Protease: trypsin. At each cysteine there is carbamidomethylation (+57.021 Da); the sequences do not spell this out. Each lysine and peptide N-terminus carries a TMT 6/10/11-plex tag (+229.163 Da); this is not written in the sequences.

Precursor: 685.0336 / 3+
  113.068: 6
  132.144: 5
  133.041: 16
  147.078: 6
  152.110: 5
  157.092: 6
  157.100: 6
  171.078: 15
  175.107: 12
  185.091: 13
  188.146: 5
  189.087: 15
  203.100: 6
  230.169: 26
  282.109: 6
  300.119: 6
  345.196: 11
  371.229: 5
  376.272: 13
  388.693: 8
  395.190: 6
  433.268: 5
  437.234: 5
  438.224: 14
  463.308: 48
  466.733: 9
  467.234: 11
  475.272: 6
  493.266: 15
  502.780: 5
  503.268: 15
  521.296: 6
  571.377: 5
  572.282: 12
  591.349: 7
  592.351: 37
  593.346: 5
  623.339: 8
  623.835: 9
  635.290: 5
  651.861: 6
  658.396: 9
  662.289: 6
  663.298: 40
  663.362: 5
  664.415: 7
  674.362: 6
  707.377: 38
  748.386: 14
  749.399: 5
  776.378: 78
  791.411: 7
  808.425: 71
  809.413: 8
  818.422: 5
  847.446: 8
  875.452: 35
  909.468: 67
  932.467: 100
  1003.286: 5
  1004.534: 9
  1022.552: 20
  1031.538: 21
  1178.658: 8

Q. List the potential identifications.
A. DTGCLVGVLTTDESK, secure

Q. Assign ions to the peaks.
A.
- y1, 376.272
- y2, 463.308
- y3, 592.351
- y4, 707.377
- y5, 808.425
- y6, 909.468
- y7, 1022.552
- y9, 1178.658
- b1, 345.196
- b3, 503.268
- b4, 663.298
- b5, 776.378
- b6, 875.452
- b7, 932.467
- b8, 1031.538
- y7-H2O, 1004.534
- y7-H2O++, 502.780
- a3, 475.272
- a5, 748.386
- int. GVLT, 371.229
- cleaved tag, 230.169

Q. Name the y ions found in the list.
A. y1, y2, y3, y4, y5, y6, y7 and y9.

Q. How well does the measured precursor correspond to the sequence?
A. The m/z should be 685.0344 in theory, so the error is -1.2 ppm.

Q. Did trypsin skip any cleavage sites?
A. Zero missed sites.

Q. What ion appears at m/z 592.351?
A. What appears at m/z 592.351 is y3, namely the last 3 residues (ESK), charge 1+.